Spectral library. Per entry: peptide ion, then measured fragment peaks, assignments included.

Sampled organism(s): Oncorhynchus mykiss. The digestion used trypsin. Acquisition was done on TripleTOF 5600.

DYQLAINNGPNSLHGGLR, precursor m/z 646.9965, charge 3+
203.093 <14>
211.107 <21>
212.076 <14>
212.109 <21>
213.084 <14>
215.144 <14>
229.082 <28>
233.106 <14>
240.130 <21>
251.105 <100> "a2"
279.102 <63> "b2"
388.228 <21>
402.243 <56> "y4"
403.220 <26>
407.152 <71> "b3"
442.204 <21>
480.334 <21>
496.253 <21>
509.203 <21>
539.296 <64> "y5"
574.269 <21>
597.264 <21>
601.286 <28>
739.409 <22> "y7"
758.893 <21>
819.424 <14>
848.427 <14>
853.464 <21> "y8"
854.489 <14>
892.369 <14>
905.424 <21>
908.456 <14>
921.528 <14>
948.428 <14>
950.519 <42> "y9"
991.508 <14>
1007.520 <29> "y10"
1007.586 <36>
1061.451 <14>
1079.469 <35>
1079.521 <36>
1087.504 <14>
1089.570 <14>
1104.593 <21>
1121.577 <35> "y11"
1156.540 <21>
1189.378 <14>
1235.621 <42> "y12"
1236.680 <28>
1246.569 <16>
1349.710 <22>
1431.814 <7>
Est. probability: 99%

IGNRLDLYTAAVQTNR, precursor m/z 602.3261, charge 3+
200.152 <6>
211.159 <12>
212.153 <6>
215.080 <6>
215.136 <9>
227.052 <15>
229.127 <12>
231.103 <9>
237.120 <9>
256.142 <9>
264.091 <12>
264.128 <9>
272.073 <15>
290.089 <15>
332.168 <12>
390.209 <24> "y3"
441.256 <12> "b4"
457.764 <27>
473.301 <15>
518.262 <76> "y4"
523.782 <15> "b9 2+"
550.307 <13> "b10-H2O 2+"
604.333 <15>
617.340 <55> "y5"
669.370 <65> "b6"
670.362 <15> "y6-H2O"
688.374 <100> "y6"
702.401 <33>
703.386 <33>
759.407 <45> "y7"
782.446 <45> "b7"
832.440 <12>
860.462 <58> "y8"
887.483 <12>
889.476 <15>
912.534 <51>
913.543 <94>
914.530 <85>
915.485 <12>
917.519 <27>
943.498 <12>
945.537 <36>
946.500 <12>
988.505 <10>
988.563 <9>
1002.556 <9>
1004.492 <9>
1028.555 <24> "b9-H2O"
1046.533 <15>
1117.577 <9>
1119.581 <6> "y10-NH3"
1124.551 <6>
1136.590 <6> "y10"
1170.585 <6>
1188.605 <24>
1188.675 <9>
1189.651 <6>
1454.697 <3>
Est. probability: 99%

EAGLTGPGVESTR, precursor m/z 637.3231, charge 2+
212.106 <10>
215.144 <10>
233.139 <10>
237.118 <10>
240.114 <10>
254.149 <10> "int. PGV"
258.106 <20> "b3"
259.139 <24> "y2-NH3"
276.172 <15>
282.122 <10>
362.163 <10>
363.198 <10> "y3"
375.238 <25>
383.198 <15>
492.234 <20> "y4"
492.279 <10>
519.237 <10>
524.250 <10>
539.225 <10>
564.303 <10>
588.278 <10>
620.285 <17>
648.347 <10>
718.346 <10>
722.284 <10>
745.381 <60> "y7"
767.317 <10>
767.384 <10>
777.403 <15>
802.399 <89> "y8"
806.386 <10>
885.419 <10>
889.414 <10>
903.450 <100> "y9"
904.469 <25>
1016.565 <10>
1022.588 <10>
1023.494 <10>
1030.496 <10>
1073.550 <20> "y11"
1073.618 <5>
1127.540 <10> "y12-NH3"
1136.633 <10>
1273.449 <15>
1306.655 <5>
1325.469 <5>
1368.629 <10>
Est. probability: 99%